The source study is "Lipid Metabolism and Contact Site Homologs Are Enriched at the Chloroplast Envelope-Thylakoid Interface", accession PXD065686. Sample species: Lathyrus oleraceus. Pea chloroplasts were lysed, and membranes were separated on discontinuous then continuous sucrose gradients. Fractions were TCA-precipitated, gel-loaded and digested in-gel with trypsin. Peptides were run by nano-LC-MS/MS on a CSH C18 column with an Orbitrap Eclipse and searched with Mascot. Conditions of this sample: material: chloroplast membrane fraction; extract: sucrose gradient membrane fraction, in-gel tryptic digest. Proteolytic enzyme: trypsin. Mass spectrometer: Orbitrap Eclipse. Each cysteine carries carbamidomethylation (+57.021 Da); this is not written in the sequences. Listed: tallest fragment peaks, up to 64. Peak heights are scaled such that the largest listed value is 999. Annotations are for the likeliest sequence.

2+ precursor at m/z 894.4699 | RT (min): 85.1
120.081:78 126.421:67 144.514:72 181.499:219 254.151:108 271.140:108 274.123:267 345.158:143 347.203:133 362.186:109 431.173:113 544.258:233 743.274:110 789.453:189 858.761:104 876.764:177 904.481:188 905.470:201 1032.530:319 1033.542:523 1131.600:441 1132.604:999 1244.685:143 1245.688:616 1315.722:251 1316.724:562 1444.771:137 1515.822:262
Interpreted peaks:
271.14,int. AQA
274.12,b2
345.16,b3
347.20,y3
431.17,int. CAQA
544.26,b5
789.45,y7
904.48,y8
1032.53,y9
1131.60,y10
1244.69,y11
1315.72,y12
ID: LCAQAIVQDSELLTAR 0.99
PTMs: only the fixed ones
Theoretical neutral mass: 1786.9247 Da
Precursor mass error: +0.3 ppm
Matched intensity: 37%
Bond coverage: 9 of 15
Protein's organism: Pisum sativum
Residues the ladder does not order: L1-C2, S10-L13, T14-R16